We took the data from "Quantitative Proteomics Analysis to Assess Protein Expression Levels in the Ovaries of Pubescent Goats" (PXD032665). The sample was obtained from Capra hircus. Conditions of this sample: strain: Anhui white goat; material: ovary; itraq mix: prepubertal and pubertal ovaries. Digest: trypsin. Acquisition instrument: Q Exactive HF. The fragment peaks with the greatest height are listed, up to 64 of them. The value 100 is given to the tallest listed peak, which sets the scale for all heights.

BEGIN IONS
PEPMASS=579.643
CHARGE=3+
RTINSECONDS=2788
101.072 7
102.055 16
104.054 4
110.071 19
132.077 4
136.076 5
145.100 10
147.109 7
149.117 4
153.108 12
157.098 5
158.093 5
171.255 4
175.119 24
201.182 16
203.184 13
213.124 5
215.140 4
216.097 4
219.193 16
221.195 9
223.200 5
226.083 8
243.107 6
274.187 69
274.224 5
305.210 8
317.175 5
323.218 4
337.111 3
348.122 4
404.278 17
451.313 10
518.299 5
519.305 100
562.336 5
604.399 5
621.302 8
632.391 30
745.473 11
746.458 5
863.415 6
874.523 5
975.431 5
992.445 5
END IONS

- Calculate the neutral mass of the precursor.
  From (m/z − 1.00728) × 3 we get 1735.907 Da.

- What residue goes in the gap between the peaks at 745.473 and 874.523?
  The gap equals 129.050 and corresponds to glutamate (E), which has a residue mass of 129.043.

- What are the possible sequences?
  [iTRAQ8plex]-VDILENQTMDVR
Confidence in the match: 99%

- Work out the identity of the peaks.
  101.072 → Imm-Q
102.055 → Imm-E
104.054 → Imm-M
158.093 → y1-NH3
175.119 → y1
243.107 → NQ internal
274.187 → y2
305.210 → whole tag
348.122 → TMD internal
404.278 → b1
519.305 → b2
604.399 → a3
621.302 → y5
632.391 → b3
745.473 → b4
874.523 → b5
992.445 → y8

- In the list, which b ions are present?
  b1, b2, b3, b4 and b5.

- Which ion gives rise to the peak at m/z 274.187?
  The identity of the m/z 274.187 peak is y2: the last 2 residues (VR), charge 1+.

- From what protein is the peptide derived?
  Glutathione S-transferase (A0A8C2RM96), residues 142 to 153; the same sequence is also encoded elsewhere (other genes: 1).